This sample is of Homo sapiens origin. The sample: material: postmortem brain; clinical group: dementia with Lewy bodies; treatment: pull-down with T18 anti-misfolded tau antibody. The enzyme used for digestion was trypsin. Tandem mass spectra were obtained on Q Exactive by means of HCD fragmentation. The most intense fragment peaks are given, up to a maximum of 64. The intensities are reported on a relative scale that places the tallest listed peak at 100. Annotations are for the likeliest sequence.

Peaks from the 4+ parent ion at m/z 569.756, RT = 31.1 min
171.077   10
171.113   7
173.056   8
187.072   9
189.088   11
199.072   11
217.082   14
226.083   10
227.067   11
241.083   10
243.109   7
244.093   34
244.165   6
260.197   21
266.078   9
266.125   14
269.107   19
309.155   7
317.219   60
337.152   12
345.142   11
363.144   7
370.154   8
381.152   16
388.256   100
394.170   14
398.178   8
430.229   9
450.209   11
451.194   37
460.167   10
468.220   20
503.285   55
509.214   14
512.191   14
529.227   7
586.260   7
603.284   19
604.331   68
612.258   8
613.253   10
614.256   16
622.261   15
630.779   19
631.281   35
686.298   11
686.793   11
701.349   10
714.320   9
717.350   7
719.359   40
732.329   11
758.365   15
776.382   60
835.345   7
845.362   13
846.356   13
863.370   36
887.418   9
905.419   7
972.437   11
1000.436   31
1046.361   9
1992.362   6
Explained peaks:
mz,ion
171.113,internal GL
173.056,internal GD
187.072,internal EG
189.088,internal DT-28
199.072,internal DT-18
217.082,internal DT
226.083,internal D(-18.01)Q
243.109,internal QGG
244.093,internal QD
260.197,y2
266.125,internal HQ
269.107,internal MH
317.219,y3
337.152,b3-17
345.142,internal TDAG
370.154,internal TMH
381.152,internal HQD
388.256,y4
394.170,b4-17
450.209,b5-18
451.194,b5-17
468.220,b5
503.285,y5
509.214,internal HQDQ
512.191,internal MHQD
604.331,y6
613.253,b11-18^2
614.256,b6-17
622.261,b11^2
631.281,b6
686.298,b12^2
686.793,b12^2 13C
701.349,y7-18
714.320,b7-18
719.359,y7
732.329,b7
758.365,y8-18
776.382,y8
845.362,b8-18
846.356,b8-17
863.370,b8
887.418,y9-18
905.419,y9
972.437,a9
1000.436,b9
Leading candidate: KD(-18.01)QGGYTMHQDQEGDTDAGLK [probable]
Calculated monoisotopic mass: 2274.9811 Da
Matched intensity: 85%
From protein: Microtubule-associated protein tau (MAPT, P10636)
Residues: 24-44
Stretches of unproven order: K1-G5, Q10-D11, L20-K21